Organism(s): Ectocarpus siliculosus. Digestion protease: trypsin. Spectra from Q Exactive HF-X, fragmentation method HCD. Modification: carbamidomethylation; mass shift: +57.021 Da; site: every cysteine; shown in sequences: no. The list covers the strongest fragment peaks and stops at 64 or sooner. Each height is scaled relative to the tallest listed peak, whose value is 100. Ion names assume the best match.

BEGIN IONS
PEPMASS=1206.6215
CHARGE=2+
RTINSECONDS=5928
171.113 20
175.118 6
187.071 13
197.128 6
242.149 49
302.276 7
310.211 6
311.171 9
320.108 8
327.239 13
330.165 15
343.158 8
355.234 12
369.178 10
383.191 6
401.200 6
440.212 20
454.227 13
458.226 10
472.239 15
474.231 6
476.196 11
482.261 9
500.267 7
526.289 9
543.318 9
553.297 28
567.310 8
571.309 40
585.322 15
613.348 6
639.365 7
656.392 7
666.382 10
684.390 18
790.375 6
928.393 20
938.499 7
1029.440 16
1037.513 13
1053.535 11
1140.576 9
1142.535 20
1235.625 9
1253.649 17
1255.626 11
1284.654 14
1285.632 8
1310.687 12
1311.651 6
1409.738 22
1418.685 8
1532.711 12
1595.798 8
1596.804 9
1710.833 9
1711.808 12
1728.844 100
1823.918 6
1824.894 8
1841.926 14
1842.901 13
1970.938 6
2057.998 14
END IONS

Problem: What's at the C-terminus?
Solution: D = aspartate.

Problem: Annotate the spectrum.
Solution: y16 (1728.844), b3 (242.149), b6 (571.309), b6-H2O (553.297), y11 (1142.535), y9 (928.393), b2 (171.113), b7 (684.390), y10 (1029.440), LSE internal (330.165), y19 (2057.998), y17 (1841.926), a4 (327.239), GE internal (187.071), b4 (355.234), y14 (1532.711), y16-NH3 (1711.808), y12 (1255.626), y5 (476.196), b7-H2O (666.382), PVN internal (311.171), b11-NH3 (1140.576), y16-H2O (1710.833), y3 (320.108), y13 (1418.685), y17-NH3 (1824.894), GVGE internal (343.158), a7 (656.392), PV internal (197.128), PVNY internal (474.231), ALSE internal (401.200), LPV internal (310.211), b17 (1823.918), y18 (1970.938)

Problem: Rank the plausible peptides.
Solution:
* VAALSELPVNYILTHDSIGVGED (confidence 0.99)

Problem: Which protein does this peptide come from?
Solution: transketolase (Esi_0002_0327, D7FQF5), residues 514 to 536.

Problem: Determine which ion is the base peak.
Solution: At m/z 1728.844: y16, corresponding to the last 16 residues (PVNYILTHDSIGVGED), charge 1+.